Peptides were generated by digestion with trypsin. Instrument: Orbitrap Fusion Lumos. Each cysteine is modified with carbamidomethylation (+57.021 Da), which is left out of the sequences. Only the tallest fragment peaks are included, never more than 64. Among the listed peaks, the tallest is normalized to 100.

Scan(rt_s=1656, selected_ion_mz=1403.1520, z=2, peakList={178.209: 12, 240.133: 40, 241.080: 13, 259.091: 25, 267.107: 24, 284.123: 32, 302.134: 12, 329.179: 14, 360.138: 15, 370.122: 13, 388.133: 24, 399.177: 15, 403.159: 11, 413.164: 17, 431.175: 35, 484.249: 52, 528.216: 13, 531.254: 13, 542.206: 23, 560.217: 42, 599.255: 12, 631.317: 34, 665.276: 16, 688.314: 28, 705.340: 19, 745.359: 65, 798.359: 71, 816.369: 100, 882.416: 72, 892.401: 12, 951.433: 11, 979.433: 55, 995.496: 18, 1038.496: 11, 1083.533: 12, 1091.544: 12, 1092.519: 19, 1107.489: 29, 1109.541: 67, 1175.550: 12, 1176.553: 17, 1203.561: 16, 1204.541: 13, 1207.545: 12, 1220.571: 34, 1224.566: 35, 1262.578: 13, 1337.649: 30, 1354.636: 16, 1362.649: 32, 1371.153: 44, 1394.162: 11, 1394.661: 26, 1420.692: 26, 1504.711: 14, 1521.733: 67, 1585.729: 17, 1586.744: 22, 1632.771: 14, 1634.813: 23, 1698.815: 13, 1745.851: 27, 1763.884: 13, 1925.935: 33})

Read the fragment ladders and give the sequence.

From precursor m/z 1403.1520 and charge 2+, the neutral mass comes to 2804.289 Da.

y ions read from the C-terminal end; the starting point is water plus a proton (19.018):
y ion 484.249: +465.231 = a stretch that the mass alone does not identify
y ion 631.317: +147.068 = F
y ion 745.359: +114.042 = N
y ion 882.416: +137.057 = H
y ion 995.496: +113.080 = L/I
y ion 1109.541: +114.045 = N
y ion 1224.566: +115.025 = D
y ion 1337.649: +113.083 = L/I
y ion 1585.729: +248.080 = tentatively M(+15.99) + T, order unknown
y ion 1698.815: +113.086 = L/I
Going from the last y ion to the whole peptide (MH+): 1106.48 = a stretch that the mass alone does not identify

For the b series, read from the N-terminus and start from a proton (1.007):
b ion 302.134: +301.127 = a stretch that the mass alone does not identify
b ion 431.175: +129.041 = E
b ion 560.217: +129.042 = E
b ion 688.314: +128.097 = K
b ion 816.369: +128.055 = Q
b ion 979.433: +163.064 = Y
b ion 1107.489: +128.056 = Q
b ion 1220.571: +113.082 = L/I

Together the steps give [gap 301.127]EEKQYQL[gap 248.080]LDNLHNF[gap 465.231], with each open stretch written as its mass. Read L as L or I.

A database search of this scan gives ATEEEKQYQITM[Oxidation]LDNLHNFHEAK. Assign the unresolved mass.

ATE weighs 301.127, for the gap of 301.127.
TM[Oxidation] weighs 248.083, for the gap of 248.080.
HEAK weighs 465.234, for the gap of 465.231.
Whole peptide: calculated 2804.308 Da, measured 2804.289.

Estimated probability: 0.99
Peak identities:
y4 484.249
y5 631.317
y6 745.359
y7 882.416
y8 995.496
y9 1109.541
y10 1224.566
y11 1337.649
y13 1585.729
y14 1698.815
b3 302.134
b4 431.175
b5 560.217
b6 688.314
b7 816.369
b8 979.433
b9 1107.489
b10 1220.571
y3-H2O 329.179
y9-NH3 1092.519
y10-NH3 1207.545
y12-CH4SO 1420.692
y13-CH4SO 1521.733
y14-CH4SO 1634.813
y16-CH4SO 1925.935
b3-H2O 284.123
b4-H2O 413.164
b5-H2O 542.206
b7-H2O 798.359
b14-CH4SO 1632.771
a8 951.433
precursor-CH4SO²⁺ 1371.153
internal EE-H2O 241.080
internal EE 259.091
internal HE 267.107
internal TEE 360.138
internal EEE-H2O 370.122
internal EEE 388.133
internal HNF 399.177
internal NFHE 528.216
y13+i 1586.744